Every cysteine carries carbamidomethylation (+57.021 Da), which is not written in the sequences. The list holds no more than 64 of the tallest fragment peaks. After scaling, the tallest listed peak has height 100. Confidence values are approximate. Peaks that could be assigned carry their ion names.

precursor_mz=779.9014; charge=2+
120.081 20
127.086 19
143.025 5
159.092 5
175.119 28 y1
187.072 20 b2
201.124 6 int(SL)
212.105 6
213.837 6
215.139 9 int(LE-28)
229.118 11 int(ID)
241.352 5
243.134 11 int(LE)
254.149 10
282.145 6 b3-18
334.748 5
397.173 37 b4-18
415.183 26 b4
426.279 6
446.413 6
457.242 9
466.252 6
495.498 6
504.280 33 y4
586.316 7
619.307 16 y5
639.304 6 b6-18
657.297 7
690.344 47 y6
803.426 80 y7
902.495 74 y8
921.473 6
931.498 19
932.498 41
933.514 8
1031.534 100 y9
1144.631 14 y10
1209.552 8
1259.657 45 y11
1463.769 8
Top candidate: EGIDLEVLADSLER
Probability: 99%
Calculated mass: 1557.7886 Da; Mass error: -0.2 ppm; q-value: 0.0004; Measured neutral mass: 1557.788 Da; Stretches of unproven order: E1-G2, S11-E13

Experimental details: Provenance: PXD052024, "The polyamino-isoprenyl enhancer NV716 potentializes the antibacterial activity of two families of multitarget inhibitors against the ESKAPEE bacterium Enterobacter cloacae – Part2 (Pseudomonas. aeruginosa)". Species sampled: Pseudomonas aeruginosa BWHPSA046. The sample: strain: PAO1; material: total cell lysate; extract: streptavidin enrichment of desthiobiotin-clicked proteins. For digestion, trypsin was used. The data come from Q Exactive Plus. Charge deconvolution was applied to those fragments whose charge was readable.